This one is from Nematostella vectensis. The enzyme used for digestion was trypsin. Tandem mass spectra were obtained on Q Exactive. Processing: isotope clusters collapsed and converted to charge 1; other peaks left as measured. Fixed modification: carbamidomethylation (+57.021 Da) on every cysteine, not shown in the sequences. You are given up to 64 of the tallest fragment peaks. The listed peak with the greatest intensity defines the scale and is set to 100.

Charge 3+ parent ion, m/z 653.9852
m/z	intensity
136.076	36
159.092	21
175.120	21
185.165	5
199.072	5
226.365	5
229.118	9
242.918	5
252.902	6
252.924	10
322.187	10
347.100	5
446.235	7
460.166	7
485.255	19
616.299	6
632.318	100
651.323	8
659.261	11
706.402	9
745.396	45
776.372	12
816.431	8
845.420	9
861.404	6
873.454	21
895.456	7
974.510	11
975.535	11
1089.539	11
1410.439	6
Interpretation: DDQTQAVIDTGALFYFR (99%)
Mods: none; Protein: Importin subunit alpha (NEMVEDRAFT_v1g195115, A7T055); Position in protein: 315-331
What each peak is: 136.076 is immonium Y, 175.120 is y1, 229.118 is internal ID, 322.187 is y2, 460.166 is b4, 485.255 is y3, 632.318 is y4, 659.261 is b6, 745.396 is y5, 816.431 is y6, 873.454 is y7, 974.510 is y8, 1089.539 is y9